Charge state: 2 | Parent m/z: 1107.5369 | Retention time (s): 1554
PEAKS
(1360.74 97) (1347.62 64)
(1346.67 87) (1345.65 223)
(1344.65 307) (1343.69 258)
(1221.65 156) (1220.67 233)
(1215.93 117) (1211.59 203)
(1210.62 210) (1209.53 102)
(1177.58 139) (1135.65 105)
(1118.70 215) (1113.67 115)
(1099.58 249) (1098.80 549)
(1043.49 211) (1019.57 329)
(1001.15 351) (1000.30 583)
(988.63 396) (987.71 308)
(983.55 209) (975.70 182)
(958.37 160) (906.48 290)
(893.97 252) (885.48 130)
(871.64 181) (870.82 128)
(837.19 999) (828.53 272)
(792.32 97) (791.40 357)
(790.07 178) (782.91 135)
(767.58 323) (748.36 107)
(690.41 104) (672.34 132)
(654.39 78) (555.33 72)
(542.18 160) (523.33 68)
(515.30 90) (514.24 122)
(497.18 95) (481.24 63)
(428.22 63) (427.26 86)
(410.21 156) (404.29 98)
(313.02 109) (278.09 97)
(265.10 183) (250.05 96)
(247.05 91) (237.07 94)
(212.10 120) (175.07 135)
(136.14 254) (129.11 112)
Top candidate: YTYNPNTNQVIDTNATKEK [0.99]
Mods: none; Formula: C95H148N26O35; Monoisotopic mass: 2213.0600 Da; Share of listed intensity explained: 41%; Source protein: Retroelement silencing factor 1 (Resf1, Q5DTW7); Protein positions: 368-386; Organism: Mus musculus; Observed mass: 2213.059 Da
Peak identities:
m/z 404.29: y3
m/z 690.41: y6
m/z 791.40: y7
m/z 906.48: y8
m/z 1019.57: y9
m/z 1118.70: y10
m/z 1360.74: y12
m/z 837.19: y15^2
m/z 893.97: y16^2
m/z 975.70: y17^2
m/z 265.10: b2
m/z 428.22: b3
m/z 542.18: b4
m/z 129.11: y1-18
m/z 672.34: y6-18
m/z 1343.69: y12-17
m/z 247.05: b2-18
m/z 410.21: b3-18
m/z 1177.58: b10-18
m/z 237.07: a2
m/z 514.24: a4
m/z 1098.80: precursor-18^2
m/z 792.32: y7 13C

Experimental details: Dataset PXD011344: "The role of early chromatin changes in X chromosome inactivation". Sample species: Mus musculus. Conditions of this sample: strain: TX1072 female embryonic stem cell line or derived clone; material: embryonic stem cell nuclear extract; extract: anti-FLAG immunoprecipitation, on-bead digest. The protease here was trypsin. MS2 spectra: HCD, acquired on Orbitrap Fusion. Low-resolution MS/MS; allow 0.5 m/z on fragment masses.